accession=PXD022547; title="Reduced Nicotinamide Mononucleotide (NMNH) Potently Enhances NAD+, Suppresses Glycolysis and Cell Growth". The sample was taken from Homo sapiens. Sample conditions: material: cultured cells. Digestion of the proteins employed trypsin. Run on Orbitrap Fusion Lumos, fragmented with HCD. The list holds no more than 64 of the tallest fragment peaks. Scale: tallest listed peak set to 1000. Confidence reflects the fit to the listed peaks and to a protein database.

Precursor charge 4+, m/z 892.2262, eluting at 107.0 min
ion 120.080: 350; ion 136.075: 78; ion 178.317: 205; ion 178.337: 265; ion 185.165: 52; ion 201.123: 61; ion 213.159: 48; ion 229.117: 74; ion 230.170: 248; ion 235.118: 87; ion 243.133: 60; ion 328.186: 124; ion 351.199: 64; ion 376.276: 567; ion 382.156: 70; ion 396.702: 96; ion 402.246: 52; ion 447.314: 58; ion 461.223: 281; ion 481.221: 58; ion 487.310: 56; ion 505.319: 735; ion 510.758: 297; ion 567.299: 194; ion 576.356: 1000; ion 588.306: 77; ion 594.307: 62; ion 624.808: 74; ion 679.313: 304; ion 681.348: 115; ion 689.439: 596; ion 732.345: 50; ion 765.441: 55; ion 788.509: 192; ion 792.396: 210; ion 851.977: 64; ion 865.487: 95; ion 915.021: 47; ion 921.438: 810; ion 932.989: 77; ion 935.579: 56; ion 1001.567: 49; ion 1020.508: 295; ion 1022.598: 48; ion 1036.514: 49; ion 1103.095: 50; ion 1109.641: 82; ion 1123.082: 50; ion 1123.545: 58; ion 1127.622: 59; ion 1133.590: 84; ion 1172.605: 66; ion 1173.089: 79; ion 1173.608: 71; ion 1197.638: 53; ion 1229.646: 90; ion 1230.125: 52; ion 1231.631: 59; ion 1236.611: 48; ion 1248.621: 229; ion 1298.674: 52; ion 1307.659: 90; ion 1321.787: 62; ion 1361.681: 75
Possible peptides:
1. (+229.16)-MASC(+57.02)LEVLDLFLNQPHM(+15.99)VLSSFVLAEK(+229.16) (0.98)
Molecular formula: C155[13C]8H263N35[15N]2O45S3
Theoretical neutral mass: 3564.8800 Da
Share of listed intensity explained: 68%
Bond coverage: 16 of 26
Source protein: Fatty acid synthase (FASN, P49327)
Position in protein: 2088-2114
Organism: Homo sapiens
Neutral mass: 3564.876 Da
Order not shown by the fragments: M1-C4, F11-Q14, P15-M17, V18-L19
Fragment ions:
ion 120.080: 350 [Imm-F]; ion 136.075: 78 [?]; ion 178.317: 205 [?]; ion 178.337: 265 [?]; ion 185.165: 52 [internal-VL-28]; ion 201.123: 61 [internal-LS]; ion 213.159: 48 [internal-VL]; ion 229.117: 74 [internal-EV]; ion 230.170: 248 [intact tag]; ion 235.118: 87 [internal-PH]; ion 243.133: 60 [internal-LE]; ion 328.186: 124 [internal-VLD]; ion 351.199: 64 [?]; ion 376.276: 567 [y1]; ion 382.156: 70 [internal-PHM(+15.99)]; ion 396.702: 96 [?]; ion 402.246: 52 [?]; ion 447.314: 58 [?]; ion 461.223: 281 [?]; ion 481.221: 58 [internal-PHM(+15.99)V]; ion 487.310: 56 [y2-18]; ion 505.319: 735 [y2]; ion 510.758: 297 [?]; ion 567.299: 194 [?]; ion 576.356: 1000 [y3]; ion 588.306: 77 [?]; ion 594.307: 62 [internal-PHM(+15.99)VL]; ion 624.808: 74 [?]; ion 679.313: 304 [b4]; ion 681.348: 115 [?]; ion 689.439: 596 [y4]; ion 732.345: 50 [?]; ion 765.441: 55 [?]; ion 788.509: 192 [y5]; ion 792.396: 210 [b5]; ion 851.977: 64 [y13^2+]; ion 865.487: 95 [?]; ion 915.021: 47 [?]; ion 921.438: 810 [b6]; ion 932.989: 77 [?]; ion 935.579: 56 [y6]; ion 1001.567: 49 [?]; ion 1020.508: 295 [b7]; ion 1022.598: 48 [?]; ion 1036.514: 49 [?]; ion 1103.095: 50 [y17^2+]; ion 1109.641: 82 [y8]; ion 1123.082: 50 [?]; ion 1123.545: 58 [?]; ion 1127.622: 59 [?]; ion 1133.590: 84 [b8]; ion 1172.605: 66 [?]; ion 1173.089: 79 [?]; ion 1173.608: 71 [?]; ion 1197.638: 53 [?]; ion 1229.646: 90 [?]; ion 1230.125: 52 [?]; ion 1231.631: 59 [?]; ion 1236.611: 48 [?]; ion 1248.621: 229 [b9]; ion 1298.674: 52 [?]; ion 1307.659: 90 [b21-17^2+]; ion 1321.787: 62 [y10]; ion 1361.681: 75 [?]